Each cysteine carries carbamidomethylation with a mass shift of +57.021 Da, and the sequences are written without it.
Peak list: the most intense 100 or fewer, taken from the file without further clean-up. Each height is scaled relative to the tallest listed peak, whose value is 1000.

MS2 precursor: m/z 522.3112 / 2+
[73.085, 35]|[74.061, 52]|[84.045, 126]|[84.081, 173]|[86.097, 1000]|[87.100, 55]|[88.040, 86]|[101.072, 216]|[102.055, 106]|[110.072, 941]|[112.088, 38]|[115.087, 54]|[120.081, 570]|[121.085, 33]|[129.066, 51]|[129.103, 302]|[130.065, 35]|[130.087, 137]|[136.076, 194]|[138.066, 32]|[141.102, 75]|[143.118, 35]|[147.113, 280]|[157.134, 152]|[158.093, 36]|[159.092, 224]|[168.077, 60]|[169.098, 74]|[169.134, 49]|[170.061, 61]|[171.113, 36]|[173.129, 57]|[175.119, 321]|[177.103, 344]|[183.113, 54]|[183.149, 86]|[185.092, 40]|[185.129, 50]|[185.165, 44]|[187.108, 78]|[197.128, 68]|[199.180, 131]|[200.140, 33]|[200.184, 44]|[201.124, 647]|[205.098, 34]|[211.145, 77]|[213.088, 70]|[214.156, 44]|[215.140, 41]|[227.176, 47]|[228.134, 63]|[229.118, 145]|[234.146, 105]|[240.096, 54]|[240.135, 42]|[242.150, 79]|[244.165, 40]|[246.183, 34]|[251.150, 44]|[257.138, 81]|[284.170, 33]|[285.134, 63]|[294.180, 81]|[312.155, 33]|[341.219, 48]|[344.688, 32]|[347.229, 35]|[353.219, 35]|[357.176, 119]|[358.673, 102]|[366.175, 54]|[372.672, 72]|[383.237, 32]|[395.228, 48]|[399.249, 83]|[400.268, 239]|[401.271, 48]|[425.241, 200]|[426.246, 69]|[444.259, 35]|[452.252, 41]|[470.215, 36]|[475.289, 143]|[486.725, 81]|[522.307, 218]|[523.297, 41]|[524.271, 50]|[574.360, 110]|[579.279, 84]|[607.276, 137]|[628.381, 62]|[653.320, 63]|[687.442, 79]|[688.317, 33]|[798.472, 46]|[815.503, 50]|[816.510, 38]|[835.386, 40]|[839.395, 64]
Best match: DIQLVGALSK
P(correct): 99%
Alternatives: none close
PTMs: none; Monoisotopic mass: 1042.6023 Da; Error: +5.3 ppm; Matched intensity: 40%; Bonds covered: 7 of 9; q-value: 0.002; Observed mass: 1042.608 Da; Order not shown by the fragments: D1-I2, G6-A7
Peak annotations: 86.097 immonium L/I, 201.124 a2, 129.103 y1-H2O, 147.113 y1, 522.307 parent++, 101.072 immonium Q, 84.081 immonium K-NH3, 229.118 b2, 475.289 y5, 130.087 y1-NH3, 84.045 immonium Q-NH3, 357.176 b3, 574.360 y6, 234.146 y2, 88.040 a1, 399.249 y8-H2O++, 687.442 y7, 242.150 internal GAL, 228.134 internal VGA, 87.100 immonium L/I isotope, 815.503 y8, 341.219 internal QLV, 798.472 y8-NH3, 452.252 b4-H2O, 816.510 y8 isotope, 347.229 y3

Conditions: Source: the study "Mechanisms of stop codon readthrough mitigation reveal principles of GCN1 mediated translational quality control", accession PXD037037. Species listed for the study: Caenorhabditis elegans and Homo sapiens. Proteolysis was carried out with trypsin. Instrument: Q Exactive HF; fragmentation: HCD.